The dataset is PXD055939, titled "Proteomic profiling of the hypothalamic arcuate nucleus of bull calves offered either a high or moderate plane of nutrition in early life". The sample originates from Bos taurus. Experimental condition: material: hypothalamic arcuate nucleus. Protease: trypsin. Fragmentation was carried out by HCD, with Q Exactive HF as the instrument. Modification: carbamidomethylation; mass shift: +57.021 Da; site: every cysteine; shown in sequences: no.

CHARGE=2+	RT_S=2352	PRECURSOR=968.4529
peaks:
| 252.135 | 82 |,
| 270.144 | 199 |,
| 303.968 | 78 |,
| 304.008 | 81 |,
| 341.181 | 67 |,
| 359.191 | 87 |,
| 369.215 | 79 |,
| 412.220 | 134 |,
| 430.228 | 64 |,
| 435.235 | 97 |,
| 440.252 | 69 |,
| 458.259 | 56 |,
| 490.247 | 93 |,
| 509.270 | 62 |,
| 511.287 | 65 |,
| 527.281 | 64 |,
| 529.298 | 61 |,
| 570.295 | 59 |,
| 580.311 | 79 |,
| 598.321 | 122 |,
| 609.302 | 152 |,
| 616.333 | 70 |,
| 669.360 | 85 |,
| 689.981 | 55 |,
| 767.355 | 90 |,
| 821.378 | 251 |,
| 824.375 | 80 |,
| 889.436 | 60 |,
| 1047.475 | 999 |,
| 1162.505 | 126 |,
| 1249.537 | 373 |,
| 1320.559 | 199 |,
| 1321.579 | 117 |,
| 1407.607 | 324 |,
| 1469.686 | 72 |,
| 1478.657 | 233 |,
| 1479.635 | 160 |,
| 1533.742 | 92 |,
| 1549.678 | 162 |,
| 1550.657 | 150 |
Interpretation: VTSVAASASDPEPDSSPYR
Probability correct: 99%
Modifications: none
Formula: C81H126N22O33
Error: +2.8 ppm
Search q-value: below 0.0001
Source protein: Transmembrane p24 trafficking protein family member 8 (TMED8, E1BNI6)
Location: 49-67
Observed mass: 1934.891 Da
Order not fixed by the main ion series: V1-V4, P11-E12, P13-D14, P17-R19
Assigned peaks:
270.144 → b3-H2O
359.191 → int(TSVA)
369.215 → b4-H2O
435.235 → y3
440.252 → b5-H2O
458.259 → b5
511.287 → b6-H2O
529.298 → b6
598.321 → b7-H2O
609.302 → y5
616.333 → b7
669.360 → b8-H2O
821.378 → y7
889.436 → b10
1047.475 → y9
1162.505 → y10
1249.537 → y11
1320.559 → y12
1407.607 → y13
1478.657 → y14
1549.678 → y15